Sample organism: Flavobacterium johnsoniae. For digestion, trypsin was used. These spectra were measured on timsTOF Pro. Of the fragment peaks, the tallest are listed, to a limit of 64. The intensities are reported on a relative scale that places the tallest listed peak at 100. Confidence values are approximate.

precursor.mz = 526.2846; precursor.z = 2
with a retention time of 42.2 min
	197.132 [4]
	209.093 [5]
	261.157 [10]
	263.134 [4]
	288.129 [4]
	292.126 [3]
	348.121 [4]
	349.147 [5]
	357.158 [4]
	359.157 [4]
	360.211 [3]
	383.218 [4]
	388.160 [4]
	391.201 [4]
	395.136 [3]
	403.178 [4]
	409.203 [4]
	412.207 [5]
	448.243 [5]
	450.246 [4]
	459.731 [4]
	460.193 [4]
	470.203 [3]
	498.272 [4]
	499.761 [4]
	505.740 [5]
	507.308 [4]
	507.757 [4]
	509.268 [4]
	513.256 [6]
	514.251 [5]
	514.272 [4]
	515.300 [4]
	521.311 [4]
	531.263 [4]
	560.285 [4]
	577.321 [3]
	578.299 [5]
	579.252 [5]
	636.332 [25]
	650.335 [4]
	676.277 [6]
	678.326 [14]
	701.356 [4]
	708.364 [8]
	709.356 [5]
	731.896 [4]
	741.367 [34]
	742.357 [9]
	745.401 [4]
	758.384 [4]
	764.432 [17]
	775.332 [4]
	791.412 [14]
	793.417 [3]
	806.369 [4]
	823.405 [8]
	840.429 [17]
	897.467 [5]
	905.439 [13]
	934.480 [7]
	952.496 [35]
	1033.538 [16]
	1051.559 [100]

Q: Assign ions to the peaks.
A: 1051.56: prec, 952.50: y(8), 636.33: y(5), 764.43: y(6), 791.41: b(7), 678.33: b(6), 261.16: y(2), 934.48: y(8)-H2O, 513.26: b(5)-H2O, 448.24: y(7)++, 391.20: int KDF, 521.31: y(4), 650.34: a(6), 531.26: b(5)

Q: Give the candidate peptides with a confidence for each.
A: VGMKDFLNK
Reliability: 99%

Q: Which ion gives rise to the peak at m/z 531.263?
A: Ion b(5) is the peak at m/z 531.263: the first 5 residues (VGMKD), charge 1+.